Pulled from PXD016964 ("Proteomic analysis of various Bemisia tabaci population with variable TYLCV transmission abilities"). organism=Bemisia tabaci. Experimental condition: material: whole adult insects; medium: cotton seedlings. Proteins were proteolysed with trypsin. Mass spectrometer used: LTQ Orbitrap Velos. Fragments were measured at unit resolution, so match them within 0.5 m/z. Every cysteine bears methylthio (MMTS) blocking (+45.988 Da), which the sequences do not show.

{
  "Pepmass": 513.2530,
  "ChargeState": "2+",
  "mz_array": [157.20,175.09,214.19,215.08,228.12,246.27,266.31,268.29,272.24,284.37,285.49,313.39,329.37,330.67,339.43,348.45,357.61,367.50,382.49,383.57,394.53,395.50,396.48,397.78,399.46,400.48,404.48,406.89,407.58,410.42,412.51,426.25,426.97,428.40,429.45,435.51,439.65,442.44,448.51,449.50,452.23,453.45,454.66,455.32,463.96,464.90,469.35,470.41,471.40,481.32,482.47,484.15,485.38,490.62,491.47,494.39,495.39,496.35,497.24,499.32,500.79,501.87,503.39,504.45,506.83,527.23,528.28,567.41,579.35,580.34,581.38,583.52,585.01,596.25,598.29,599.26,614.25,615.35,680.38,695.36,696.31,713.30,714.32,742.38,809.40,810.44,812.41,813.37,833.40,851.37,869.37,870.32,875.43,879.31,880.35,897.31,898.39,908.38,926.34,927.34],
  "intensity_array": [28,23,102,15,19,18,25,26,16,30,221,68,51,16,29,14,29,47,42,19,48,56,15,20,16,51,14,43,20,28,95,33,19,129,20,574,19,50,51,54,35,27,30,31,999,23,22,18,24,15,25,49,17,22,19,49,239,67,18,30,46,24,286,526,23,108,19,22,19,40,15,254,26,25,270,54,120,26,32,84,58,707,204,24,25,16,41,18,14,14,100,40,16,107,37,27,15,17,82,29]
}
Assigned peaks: y9++ = 463.96, y6 = 713.30, y8++ = 435.51, p-H2O++ = 504.45, y5 = 598.29, y6 M+1 = 714.32, b5 = 428.40, b7 = 614.25, y4 = 527.23, b9 = 879.31, b3 = 214.19, y8 = 869.37, y3 = 412.51, y6-H2O = 695.36, y9 = 926.34, y5 M+1 = 599.26, y7 = 812.41, y8 M+1 = 870.32, y5-H2O = 580.34, b9 M+1 = 880.35, b6 = 499.32, y9 M+1 = 927.34, b2 = 157.20, b7 M+1 = 615.35, b7-H2O = 596.25, b8 = 742.38, b5 M+1 = 429.45, y4 M+1 = 528.28, y7 M+1 = 813.37, y5-H2O M+1 = 581.38
Match: VGGVDADQHK
Assignment confidence: 99%
Elemental formula: C42H68N14O16
Error: -2.3 ppm
Explained intensity: 62%
Protein: protein disulfide-isomerase (BEMITA_LOCUS8175, A0A9P0ADP1)
Position in protein: 75-84
Order taken from the database: none